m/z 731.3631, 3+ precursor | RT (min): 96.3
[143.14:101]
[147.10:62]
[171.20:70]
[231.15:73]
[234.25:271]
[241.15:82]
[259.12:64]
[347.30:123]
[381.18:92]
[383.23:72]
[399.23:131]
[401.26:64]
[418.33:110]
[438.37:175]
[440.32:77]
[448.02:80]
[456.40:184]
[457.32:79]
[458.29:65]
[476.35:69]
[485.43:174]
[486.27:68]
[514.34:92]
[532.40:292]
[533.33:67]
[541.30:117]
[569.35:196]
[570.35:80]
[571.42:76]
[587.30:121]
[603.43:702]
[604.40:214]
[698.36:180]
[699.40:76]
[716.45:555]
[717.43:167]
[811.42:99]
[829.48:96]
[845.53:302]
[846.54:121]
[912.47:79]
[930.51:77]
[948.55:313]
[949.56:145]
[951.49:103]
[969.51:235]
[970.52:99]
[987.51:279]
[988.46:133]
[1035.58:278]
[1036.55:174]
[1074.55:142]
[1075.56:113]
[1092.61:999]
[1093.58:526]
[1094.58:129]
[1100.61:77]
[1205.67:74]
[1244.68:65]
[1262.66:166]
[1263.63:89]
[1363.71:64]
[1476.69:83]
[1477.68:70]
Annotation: 147.10: y1+ +K; 234.25: y2+ +S; 347.30: y3+ +L; 418.33: y4+ +A; 532.40: y5+ +N; 603.43: y6+ +A; 716.45: y7+ +I; 845.53: y8+ +E; 948.55: y9+ +C; 1035.58: y10+ +S; 1092.61: y11+ +G; 1205.67: y12+ +I; 1262.66: y13+ +G; 1363.71: y14+ +T; 259.12: b2+ +EE; 587.30: b6+; 829.48: b8+ +EL; 987.51: b10+ +TG; 1100.61: b11+ +I; 1244.68: b13+ +GS; 1476.69: b15+ +CE; 401.26: y4-NH3+; 514.34: y5-H2O+; 1074.55: y11-H2O+; 241.15: b2-H2O+; 399.23: b4-H2O+; 569.35: b6-H2O+; 698.36: b7-H2O+; 811.42: b8-H2O+; 912.47: b9-H2O+; 969.51: b10-H2O+; 231.15: a2+; 533.33: y5+ M+1; 570.35: b6-H2O+ M+1; 604.40: y6+ M+1; 699.40: b7-H2O+ M+1; 717.43: y7+ M+1; 846.54: y8+ M+1; 949.56: y9+ M+1; 970.52: b10-H2O+ M+1; 988.46: b10+ M+1; 1036.55: y10+ M+1; 1075.56: y11-H2O+ M+1; 1093.58: y11+ M+1; 1263.63: y13+ M+1; 1477.68: b15+ M+1
Call: EEGTGIELTGIGSCEIANALSK, probability 99%
Calculated mass: 2191.0678 Da; Precursor mass error: -0.2 ppm; Explained intensity: 83%; Backbone bonds with an ion: 16 of 21

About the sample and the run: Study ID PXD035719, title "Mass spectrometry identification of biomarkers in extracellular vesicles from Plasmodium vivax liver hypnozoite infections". Conditions of this sample: material: plasma extracellular vesicles. enzyme=trypsin. Instrument: Orbitrap Fusion Lumos (fragmentation by HCD). The fragment scans are low resolution (about ±0.5 m/z).